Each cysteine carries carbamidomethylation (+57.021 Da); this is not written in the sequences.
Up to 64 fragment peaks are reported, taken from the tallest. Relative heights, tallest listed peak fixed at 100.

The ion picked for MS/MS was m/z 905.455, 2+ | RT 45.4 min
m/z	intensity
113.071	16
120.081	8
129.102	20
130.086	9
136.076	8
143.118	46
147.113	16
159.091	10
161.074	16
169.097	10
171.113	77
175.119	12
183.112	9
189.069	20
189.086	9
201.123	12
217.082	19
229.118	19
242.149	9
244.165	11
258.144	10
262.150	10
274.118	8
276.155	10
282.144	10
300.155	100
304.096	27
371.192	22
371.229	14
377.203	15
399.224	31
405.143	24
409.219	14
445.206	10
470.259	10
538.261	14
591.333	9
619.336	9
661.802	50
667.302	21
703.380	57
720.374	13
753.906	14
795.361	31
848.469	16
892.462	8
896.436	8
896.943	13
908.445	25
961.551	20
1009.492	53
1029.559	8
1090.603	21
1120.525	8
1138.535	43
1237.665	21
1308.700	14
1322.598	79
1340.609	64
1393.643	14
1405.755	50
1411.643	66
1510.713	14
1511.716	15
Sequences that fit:
- GMDTPAFELKETLTEK, high
Modified residues: none | Formula: C79H128N18O28S | Matched intensity: 32% | Backbone bonds with an ion: 13 of 15 | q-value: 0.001 | Protein: Histidine--tRNA ligase, mitochondrial (HARS2, P49590) | Protein positions: 92-107 | Species: Homo sapiens | Residues whose order the peaks leave open: G1-M2, T12-L13
Labelled peaks:
imm. F: 120.081
y1-H2O: 129.102
y1-NH3: 130.086
y1: 147.113
a2: 161.074
b2: 189.069
y2-H2O: 258.144
y2: 276.155
b3: 304.096
int(ELK): 371.229
y3: 377.203
b4: 405.143
int(PAFE): 445.206
y5: 591.333
y10 2+: 619.336
y12 2+: 703.380
y6: 720.374
y13 2+: 753.906
y7: 848.469
prec-H2O 2+: 896.436
prec-NH3 2+: 896.943
y8: 961.551
y9: 1090.603
y10: 1237.665
y11: 1308.700
y12: 1405.755

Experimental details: The sample under study is from Homo sapiens. Sample details: material: right atrium biopsy; clinical group: mitral valve regurgitation; fraction: 8. Digest: trypsin. Precursors were fragmented using HCD; instrument: Q Exactive.